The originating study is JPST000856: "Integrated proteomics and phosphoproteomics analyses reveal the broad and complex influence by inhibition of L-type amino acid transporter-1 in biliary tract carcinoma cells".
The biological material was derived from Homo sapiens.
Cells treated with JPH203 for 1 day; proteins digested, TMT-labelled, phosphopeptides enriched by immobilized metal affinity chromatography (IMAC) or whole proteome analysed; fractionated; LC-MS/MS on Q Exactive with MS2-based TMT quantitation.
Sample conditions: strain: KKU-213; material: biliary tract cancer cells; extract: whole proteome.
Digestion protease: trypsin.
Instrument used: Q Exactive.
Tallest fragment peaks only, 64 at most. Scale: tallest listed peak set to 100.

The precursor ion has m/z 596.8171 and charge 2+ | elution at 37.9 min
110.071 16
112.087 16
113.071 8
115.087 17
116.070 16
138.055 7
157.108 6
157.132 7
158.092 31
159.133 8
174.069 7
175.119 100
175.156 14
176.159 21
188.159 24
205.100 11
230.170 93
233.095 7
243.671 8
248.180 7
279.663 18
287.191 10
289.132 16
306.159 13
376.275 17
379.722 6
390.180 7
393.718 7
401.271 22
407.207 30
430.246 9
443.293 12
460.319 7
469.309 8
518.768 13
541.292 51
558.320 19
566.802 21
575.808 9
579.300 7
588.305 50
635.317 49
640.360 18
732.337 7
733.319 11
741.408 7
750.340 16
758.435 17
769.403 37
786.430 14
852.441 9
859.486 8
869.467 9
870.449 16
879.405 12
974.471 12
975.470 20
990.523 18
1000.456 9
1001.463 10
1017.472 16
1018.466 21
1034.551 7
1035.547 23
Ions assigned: y1 at 175.119, cleaved tag at 230.170, b3-NH3 at 541.292, parent-NH3++ at 588.305, y5 at 635.317, b5-NH3 at 769.403, y1-NH3 at 158.092, y3 at 407.207, b3 at 558.320, b4-NH3 at 640.360, a5 at 758.435, immonium R-NH3 at 112.087, y6 at 750.340, y2-NH3 at 289.132, b6-NH3 at 870.449, b5 at 786.430, y2 at 306.159, b2 at 443.293, TM-CO internal at 205.100, y6-NH3 at 733.319, b1 at 287.191, b6-H2O at 869.467, b5++ at 393.718, TM internal at 233.095, y6-H2O at 732.337, y3-NH3 at 390.180, y1-H2O at 157.108
Top hit: [+229.1629]-GRDVETMR
Certainty: high, 99%
Formula: C45[13C]4H86N15[15N]O16S | Explained intensity: 59% | Backbone bonds with an ion: 6 of 7 | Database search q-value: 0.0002 | Protein's organism: Homo sapiens